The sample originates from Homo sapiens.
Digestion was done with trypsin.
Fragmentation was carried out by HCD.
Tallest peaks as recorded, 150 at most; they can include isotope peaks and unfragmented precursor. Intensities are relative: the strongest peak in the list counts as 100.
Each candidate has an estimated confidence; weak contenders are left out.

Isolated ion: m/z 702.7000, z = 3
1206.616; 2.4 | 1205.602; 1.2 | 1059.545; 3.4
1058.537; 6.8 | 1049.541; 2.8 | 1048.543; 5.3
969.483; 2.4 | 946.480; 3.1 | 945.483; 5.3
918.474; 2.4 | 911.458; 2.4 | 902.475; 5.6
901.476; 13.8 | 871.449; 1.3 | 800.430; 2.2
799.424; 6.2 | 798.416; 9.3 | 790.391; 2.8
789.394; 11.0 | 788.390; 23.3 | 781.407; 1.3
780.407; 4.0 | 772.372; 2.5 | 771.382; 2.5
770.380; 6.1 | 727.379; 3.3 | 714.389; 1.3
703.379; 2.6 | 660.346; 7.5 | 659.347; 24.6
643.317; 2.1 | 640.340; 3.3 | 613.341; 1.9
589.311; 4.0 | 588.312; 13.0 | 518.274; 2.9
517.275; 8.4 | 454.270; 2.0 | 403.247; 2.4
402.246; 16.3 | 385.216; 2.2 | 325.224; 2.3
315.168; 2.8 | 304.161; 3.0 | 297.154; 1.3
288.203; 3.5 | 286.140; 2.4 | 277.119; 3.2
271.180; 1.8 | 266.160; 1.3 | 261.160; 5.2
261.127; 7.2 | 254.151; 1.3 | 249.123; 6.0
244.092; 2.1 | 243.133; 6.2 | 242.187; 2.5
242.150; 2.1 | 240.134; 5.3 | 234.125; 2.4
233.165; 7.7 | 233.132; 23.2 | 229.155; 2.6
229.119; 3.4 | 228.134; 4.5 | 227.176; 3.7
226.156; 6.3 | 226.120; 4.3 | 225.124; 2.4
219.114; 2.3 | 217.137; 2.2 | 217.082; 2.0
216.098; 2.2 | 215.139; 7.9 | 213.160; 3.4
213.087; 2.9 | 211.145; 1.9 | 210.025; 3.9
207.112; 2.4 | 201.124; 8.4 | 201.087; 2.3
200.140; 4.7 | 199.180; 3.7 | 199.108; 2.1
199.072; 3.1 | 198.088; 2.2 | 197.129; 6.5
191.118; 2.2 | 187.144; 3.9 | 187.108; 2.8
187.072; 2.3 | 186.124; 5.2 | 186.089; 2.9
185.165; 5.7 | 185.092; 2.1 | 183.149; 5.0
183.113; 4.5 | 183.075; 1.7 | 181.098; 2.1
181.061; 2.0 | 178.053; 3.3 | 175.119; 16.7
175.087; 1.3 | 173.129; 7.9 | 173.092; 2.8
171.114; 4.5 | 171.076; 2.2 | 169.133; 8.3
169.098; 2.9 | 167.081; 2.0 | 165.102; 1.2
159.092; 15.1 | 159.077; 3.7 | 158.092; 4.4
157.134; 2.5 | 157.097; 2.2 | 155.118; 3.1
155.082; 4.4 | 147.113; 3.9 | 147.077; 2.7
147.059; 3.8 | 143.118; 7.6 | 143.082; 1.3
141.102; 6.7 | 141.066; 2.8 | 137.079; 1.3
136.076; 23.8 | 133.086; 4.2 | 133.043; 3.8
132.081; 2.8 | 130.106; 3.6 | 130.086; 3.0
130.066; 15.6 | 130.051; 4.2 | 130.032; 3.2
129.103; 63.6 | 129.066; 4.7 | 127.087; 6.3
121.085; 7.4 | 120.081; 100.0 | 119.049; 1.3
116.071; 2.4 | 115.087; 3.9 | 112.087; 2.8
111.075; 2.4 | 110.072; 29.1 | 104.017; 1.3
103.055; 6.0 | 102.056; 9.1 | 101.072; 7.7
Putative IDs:
#1 M[Oxidation]IPKVEWSAFLEAADNLR | probable
Chemical formula: C95H148N24O28S; Theoretical neutral mass: 2105.0616 Da; Matched intensity: 43%; From protein: Multifunctional methyltransferase subunit TRM112-like protein (TRMT112, Q9UI30); Location: 45-62; Protein's organism: Homo sapiens; Order not shown by the fragments: M1-I2, P3-E6, S8-A9
Peak labels:
immonium E: 102.056
immonium R-NH3: 112.087
immonium F: 120.081
immonium F isotope: 121.085
y1-NH3: 158.092
immonium W: 159.092
y1: 175.119
b2-CH4SO: 197.129
a2: 233.132
b2: 261.127
y2-NH3: 271.180
y2: 288.203
internal PKV: 325.224
y3-NH3: 385.216
y3: 402.246
y3 isotope: 403.247
internal PKVE: 454.270
y4: 517.275
y4 isotope: 518.274
y5: 588.312
y5 isotope: 589.311
y6: 659.347
y6 isotope: 660.346
b6: 714.389
internal PKVEWS: 727.379
y7-H2O: 770.380
y7-H2O isotope: 771.382
y7: 788.390
y7 isotope: 789.394
y7 2nd isotope: 790.391
y8: 901.476
y8 isotope: 902.475
b8-H2O: 969.483
y9: 1048.543
y9 isotope: 1049.541
b9: 1058.537
b9 isotope: 1059.545
b10: 1205.602
y11: 1206.616